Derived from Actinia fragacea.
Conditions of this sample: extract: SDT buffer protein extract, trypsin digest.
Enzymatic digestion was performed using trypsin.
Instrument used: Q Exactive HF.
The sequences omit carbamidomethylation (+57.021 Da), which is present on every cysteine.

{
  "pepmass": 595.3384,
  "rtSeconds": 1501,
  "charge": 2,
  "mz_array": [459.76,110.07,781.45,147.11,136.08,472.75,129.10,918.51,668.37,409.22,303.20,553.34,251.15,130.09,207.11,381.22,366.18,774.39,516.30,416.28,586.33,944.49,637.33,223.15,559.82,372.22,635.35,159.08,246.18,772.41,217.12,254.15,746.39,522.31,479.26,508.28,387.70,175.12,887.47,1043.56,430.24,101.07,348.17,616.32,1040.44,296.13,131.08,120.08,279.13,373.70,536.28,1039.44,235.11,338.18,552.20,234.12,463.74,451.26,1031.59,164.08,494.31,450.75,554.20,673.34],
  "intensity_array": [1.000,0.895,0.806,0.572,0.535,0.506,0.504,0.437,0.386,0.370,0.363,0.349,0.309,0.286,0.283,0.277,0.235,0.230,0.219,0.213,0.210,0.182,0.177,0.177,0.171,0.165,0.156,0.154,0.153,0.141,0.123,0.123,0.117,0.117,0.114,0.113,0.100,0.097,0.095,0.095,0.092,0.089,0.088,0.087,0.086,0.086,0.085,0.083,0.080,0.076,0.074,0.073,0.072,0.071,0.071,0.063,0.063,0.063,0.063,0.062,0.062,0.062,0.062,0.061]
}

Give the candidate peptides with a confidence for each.
ASLHLDHLGVK
How sure: 0.99

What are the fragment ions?
- 110.07: imm H
- 129.10: y1-H2O
- 130.09: y1-NH3
- 131.08: a2
- 147.11: y1
- 159.08: b2
- 223.15: internal LH-CO
- 246.18: y2
- 251.15: internal LH
- 254.15: b3-H2O
- 303.20: y3
- 338.18: internal SLH
- 366.18: internal HLD
- 381.22: a4
- 387.70: b7^2+
- 409.22: b4
- 416.28: y4
- 450.75: y8-H2O^2+
- 451.26: y8-H2O^2+ iso1
- 459.76: y8^2+
- 463.74: b9-H2O^2+
- 472.75: b9^2+
- 479.26: internal LHLD
- 516.30: y9^2+
- 553.34: y5
- 559.82: y10^2+
- 586.33: prec-H2O^2+
- 637.33: b6
- 668.37: y6
- 746.39: a7
- 774.39: b7
- 781.45: y7
- 887.47: b8
- 918.51: y8
- 944.49: b9
- 1031.59: y9
- 1043.56: b10

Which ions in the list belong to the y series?
y1, y2, y3, y4, y5, y6, y7, y8, y9 and y10.